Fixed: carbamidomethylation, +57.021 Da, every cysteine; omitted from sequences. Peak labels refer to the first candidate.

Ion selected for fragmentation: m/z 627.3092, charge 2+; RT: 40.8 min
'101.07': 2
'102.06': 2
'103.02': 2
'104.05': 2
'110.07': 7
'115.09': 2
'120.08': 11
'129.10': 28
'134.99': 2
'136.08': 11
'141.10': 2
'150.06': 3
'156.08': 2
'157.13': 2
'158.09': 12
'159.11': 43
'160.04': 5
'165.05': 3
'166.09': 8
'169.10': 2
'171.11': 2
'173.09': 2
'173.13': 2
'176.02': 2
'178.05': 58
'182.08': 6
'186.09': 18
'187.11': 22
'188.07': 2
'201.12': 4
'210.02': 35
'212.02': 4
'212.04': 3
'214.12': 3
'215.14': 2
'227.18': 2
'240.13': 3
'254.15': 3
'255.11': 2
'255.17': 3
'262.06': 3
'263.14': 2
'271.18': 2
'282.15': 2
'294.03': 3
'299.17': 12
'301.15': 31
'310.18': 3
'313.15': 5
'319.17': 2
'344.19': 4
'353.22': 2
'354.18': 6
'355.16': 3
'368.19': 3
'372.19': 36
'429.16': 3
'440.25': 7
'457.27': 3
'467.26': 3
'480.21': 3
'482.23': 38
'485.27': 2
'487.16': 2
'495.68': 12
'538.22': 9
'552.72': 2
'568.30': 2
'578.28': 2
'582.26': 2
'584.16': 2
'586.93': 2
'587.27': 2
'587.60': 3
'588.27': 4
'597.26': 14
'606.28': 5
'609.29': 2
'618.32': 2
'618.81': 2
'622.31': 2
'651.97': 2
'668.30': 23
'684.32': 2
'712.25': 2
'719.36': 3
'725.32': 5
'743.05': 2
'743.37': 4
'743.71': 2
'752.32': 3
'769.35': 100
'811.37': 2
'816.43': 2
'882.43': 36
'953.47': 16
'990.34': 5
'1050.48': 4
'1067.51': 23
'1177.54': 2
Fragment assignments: 182.08 (y1), 482.23 (y4), 597.26 (y5), 668.30 (y6), 769.35 (y7), 882.43 (y8), 953.47 (y9), 1067.51 (y10), 187.11 (b2), 301.15 (b3), 372.19 (b4), 485.27 (b5), 752.32 (y7-NH3), 1050.48 (y10-NH3), 169.10 (b2-H2O), 354.18 (b4-H2O), 355.16 (b4-NH3), 467.26 (b5-H2O), 568.30 (b6-H2O), 159.11 (a2), 344.19 (a4), 457.27 (a5), 158.09 (int. NA-CO), 173.09 (int. TA), 186.09 (int. NA), 214.12 (int. VN), 215.14 (int. IT), 299.17 (int. NAI), 136.08 (Y immonium)
Ranked matches:
1. SVNAITADGSRY | 99%
Modifications: none
Elemental formula: C52H84N16O20
Theoretical neutral mass: 1252.6048 Da
Mass error: -0.7 ppm
Cleavages seen: 8 of 11
Protein match: Dehydrogenase/reductase SDR family member 7B (DHRS7B, Q6IAN0)
Residues: 245-256
Neutral mass: 1252.604 Da
Stretches of unproven order: S1-V2, G9-R11

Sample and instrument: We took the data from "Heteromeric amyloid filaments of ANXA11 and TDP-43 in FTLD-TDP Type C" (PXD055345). The specimen is from Homo sapiens. Sarkosyl-insoluble filaments were extracted from cortex of individuals with FTLD-TDP Type C and analysed by chymotryptic peptide mass spectrometry. The aim was to identify the proteins that make up the filaments, including ANXA11 together with TDP-43. Runs are STAGE-tip peptide fractions from two individuals. Protein cleavage by chymotrypsin. Instrument = Q Exactive Plus; fragmentation = HCD.